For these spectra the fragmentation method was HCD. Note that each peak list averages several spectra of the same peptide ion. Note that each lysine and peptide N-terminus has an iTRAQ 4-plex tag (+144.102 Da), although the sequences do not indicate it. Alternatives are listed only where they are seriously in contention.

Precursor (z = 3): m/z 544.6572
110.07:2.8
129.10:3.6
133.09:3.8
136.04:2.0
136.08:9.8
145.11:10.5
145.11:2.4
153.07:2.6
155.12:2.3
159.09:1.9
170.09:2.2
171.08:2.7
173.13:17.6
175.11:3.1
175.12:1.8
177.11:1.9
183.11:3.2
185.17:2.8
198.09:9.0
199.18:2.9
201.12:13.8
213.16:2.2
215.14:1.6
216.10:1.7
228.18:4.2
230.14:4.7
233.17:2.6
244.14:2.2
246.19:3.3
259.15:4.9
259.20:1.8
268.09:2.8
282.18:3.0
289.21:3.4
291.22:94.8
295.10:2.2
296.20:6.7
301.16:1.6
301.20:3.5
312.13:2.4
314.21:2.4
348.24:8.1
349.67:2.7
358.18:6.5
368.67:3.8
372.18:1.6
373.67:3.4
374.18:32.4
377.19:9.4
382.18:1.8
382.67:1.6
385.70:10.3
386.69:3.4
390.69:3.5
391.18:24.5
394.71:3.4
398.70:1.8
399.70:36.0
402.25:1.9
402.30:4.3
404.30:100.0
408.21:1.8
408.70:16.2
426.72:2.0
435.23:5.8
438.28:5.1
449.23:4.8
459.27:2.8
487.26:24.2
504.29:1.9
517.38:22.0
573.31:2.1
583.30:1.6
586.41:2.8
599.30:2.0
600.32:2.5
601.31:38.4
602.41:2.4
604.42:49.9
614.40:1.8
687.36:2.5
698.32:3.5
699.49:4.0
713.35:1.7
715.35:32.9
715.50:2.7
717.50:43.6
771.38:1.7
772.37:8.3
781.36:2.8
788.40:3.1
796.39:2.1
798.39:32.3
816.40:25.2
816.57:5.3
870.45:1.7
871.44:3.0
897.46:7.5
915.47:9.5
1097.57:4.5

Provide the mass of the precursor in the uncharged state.
It comes to 1630.950 Da, via (m/z − 1.00728) × 3.

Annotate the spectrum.
| m/z | ion |
|---|---|
| 145.11 | whole tag |
| 173.13 | int(TV-CO) |
| 183.11 | int(TV-H2O) |
| 185.17 | int(VL-CO) |
| 198.09 | int(NT-H2O) |
| 201.12 | int(TV) |
| 213.16 | int(VL) |
| 216.10 | int(NT) |
| 259.15 | b1 |
| 259.20 | y3++ |
| 291.22 | y1 |
| 296.20 | int(TVL-H2O) |
| 314.21 | int(TVL) |
| 374.18 | b2 |
| 404.30 | y2 |
| 459.27 | a3 |
| 487.26 | b3 |
| 517.38 | y3 |
| 573.31 | a4 |
| 583.30 | b4-H2O |
| 586.41 | y4-H2O |
| 601.31 | b4 |
| 604.42 | y4 |
| 687.36 | a5 |
| 698.32 | b5-NH3 |
| 699.49 | y5-H2O |
| 715.35 | b5 |
| 717.50 | y5 |
| 788.40 | a6 |
| 798.39 | b6-H2O |
| 816.40 | b6 |
| 816.57 | y6 |
| 897.46 | b7-H2O |
| 915.47 | b7 |
| 1097.57 | b9-H2O |

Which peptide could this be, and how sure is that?
NDLNNTVLSILK (near certain)

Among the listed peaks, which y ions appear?
y1, y2, y3, y4, y5 and y6.

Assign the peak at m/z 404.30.
m/z 404.30 = y2; the last 2 residues (LK), charge 1+.

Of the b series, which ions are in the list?
b1, b2, b3, b4, b5, b6 and b7.